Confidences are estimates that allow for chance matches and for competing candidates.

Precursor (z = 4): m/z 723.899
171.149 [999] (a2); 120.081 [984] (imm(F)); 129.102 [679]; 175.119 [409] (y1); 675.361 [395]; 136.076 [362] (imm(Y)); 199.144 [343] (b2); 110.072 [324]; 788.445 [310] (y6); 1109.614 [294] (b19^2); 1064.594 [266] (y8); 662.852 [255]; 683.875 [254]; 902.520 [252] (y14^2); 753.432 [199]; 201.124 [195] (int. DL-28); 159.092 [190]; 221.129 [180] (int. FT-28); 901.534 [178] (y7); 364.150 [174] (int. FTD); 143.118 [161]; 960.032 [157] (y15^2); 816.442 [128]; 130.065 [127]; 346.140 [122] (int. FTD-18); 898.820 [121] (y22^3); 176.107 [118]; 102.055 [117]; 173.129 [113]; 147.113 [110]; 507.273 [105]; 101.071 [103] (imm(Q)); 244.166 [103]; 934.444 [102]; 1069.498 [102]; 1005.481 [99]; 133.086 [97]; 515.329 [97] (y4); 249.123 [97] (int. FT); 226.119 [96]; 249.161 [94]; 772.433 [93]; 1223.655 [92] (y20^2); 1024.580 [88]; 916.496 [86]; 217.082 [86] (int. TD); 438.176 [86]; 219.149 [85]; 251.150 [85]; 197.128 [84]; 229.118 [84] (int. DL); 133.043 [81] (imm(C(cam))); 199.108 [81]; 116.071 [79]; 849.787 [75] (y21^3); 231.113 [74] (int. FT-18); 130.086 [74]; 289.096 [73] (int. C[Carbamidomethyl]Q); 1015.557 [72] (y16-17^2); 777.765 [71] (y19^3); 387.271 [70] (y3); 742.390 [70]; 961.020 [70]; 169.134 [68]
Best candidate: VVFTDLGNKDLNRDKIYLIC[Carbamidomethyl]QIVR
ID confidence: confident
Formula: C129H214N36O37S
Monoisotopic mass: 2891.5691 Da
Bonds covered: 13 of 23
Protein match: Dedicator of cytokinesis protein 2 (DOCK2, Q92608)
Stretches of unproven order: L6-K9, L11-I16, I22-V23

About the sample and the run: Origin (species): Homo sapiens. The sample: material: peripheral blood mononuclear cells; treatment: inflammatory stimulation; extract: cytoplasmic protein fraction; method: Q Exactive, shotgun LC-MS/MS. Proteins were subjected to digestion with trypsin. Peptides were fragmented with HCD.